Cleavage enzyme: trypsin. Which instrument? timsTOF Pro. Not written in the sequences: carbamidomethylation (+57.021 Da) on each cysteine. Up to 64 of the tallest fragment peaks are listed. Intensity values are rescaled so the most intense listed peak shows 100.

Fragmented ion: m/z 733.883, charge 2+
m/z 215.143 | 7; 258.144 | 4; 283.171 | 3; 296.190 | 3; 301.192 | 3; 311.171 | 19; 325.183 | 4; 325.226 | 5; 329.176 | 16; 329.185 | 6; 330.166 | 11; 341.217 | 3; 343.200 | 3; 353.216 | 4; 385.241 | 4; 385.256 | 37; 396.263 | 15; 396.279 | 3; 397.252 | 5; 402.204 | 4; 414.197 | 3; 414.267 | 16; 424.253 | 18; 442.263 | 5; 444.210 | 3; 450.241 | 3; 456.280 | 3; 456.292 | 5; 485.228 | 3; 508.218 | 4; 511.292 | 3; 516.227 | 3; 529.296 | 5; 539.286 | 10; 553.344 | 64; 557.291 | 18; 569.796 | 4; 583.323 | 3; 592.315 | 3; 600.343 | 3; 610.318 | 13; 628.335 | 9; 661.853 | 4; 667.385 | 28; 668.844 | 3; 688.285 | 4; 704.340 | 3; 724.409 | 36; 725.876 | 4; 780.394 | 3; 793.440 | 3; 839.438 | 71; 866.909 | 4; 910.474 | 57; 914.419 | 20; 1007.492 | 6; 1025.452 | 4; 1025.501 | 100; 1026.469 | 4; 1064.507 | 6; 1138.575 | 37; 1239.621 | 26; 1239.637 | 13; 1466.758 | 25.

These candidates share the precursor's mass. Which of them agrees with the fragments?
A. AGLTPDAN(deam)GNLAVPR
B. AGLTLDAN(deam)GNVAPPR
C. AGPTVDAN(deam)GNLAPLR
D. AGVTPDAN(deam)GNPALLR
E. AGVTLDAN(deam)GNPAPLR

AGVTLDAN(deam)GNPAPLR (E). Matched ions (b and y): 2 for A, 2 for B, 2 for C, 4 for D and 16 for E.

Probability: 99%
Matched peaks: y10 at 1025.501 | y8 at 839.438 | y5 at 553.344 | y9 at 910.474 | y3 at 385.256 | y11 at 1138.575 | y7 at 724.409 | y6 at 667.385 | prec at 1466.758 | b10 at 914.419 | b4-H2O at 311.171 | b5-H2O at 424.253 | b6 at 557.291 | b7-H2O at 610.318 | y12 at 1239.637 | internal-TLD at 330.166 | b6-H2O at 539.286 | b7 at 628.335 | b4 at 329.185 | y10-H2O at 1007.492 | b12-H2O at 1064.507 | a6 at 529.296 | b5 at 442.263 | y4 at 456.292 | y11(2+) at 569.796 | internal-GVT at 258.144